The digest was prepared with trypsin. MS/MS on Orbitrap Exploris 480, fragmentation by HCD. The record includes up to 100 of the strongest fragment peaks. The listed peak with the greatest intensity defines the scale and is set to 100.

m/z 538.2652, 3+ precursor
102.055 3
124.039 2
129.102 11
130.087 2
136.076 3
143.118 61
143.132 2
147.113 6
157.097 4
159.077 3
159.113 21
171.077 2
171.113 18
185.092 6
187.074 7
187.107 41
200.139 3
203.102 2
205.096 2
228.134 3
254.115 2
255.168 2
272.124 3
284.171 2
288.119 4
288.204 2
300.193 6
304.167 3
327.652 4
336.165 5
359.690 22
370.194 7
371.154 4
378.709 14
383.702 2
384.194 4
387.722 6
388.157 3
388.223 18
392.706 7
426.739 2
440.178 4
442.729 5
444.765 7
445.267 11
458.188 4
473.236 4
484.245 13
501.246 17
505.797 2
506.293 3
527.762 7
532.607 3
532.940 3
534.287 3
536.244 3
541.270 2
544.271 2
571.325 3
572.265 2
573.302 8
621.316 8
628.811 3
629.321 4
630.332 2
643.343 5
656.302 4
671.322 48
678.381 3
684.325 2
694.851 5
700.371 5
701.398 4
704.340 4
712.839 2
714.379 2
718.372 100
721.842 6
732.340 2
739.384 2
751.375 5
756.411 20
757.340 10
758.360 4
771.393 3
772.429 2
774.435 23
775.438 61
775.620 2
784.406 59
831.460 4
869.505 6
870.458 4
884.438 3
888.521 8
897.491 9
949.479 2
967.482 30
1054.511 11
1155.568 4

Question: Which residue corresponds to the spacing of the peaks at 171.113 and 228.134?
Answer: The match is glycine (G): gap 57.021, residue mass 57.021.

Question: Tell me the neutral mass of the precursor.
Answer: Take the m/z, subtract 1.00728, multiply what remains by 3, and you get 1611.774 Da.

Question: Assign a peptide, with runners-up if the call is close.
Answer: AVGETTSPLTDEQHK (confidence 99%)

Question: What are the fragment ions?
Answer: immonium E 102.055; y1-H2O 129.102; y1-NH3 130.087; a2 143.118; y1 147.113; b2 171.113; a3 200.139; b3 228.134; y2 284.171; int(GET) 288.119; y8++ 484.245; y9++ 527.762; y4 541.270; y11++ 628.811; y5 656.302; y12-H2O++ 684.325; y13-H2O++ 712.839; y13++ 721.842; y6 757.340; y8-H2O 949.479; y8 967.482; y9 1054.511; y10 1155.568
Looks chimeric with: GGRAASGNIIPSSTGAAK, charge 3, m/z 538.96; its peaks: y6 534.287; y7 621.316; b8 671.322; y8 718.372; b9 784.406; y9 831.460; b10 897.491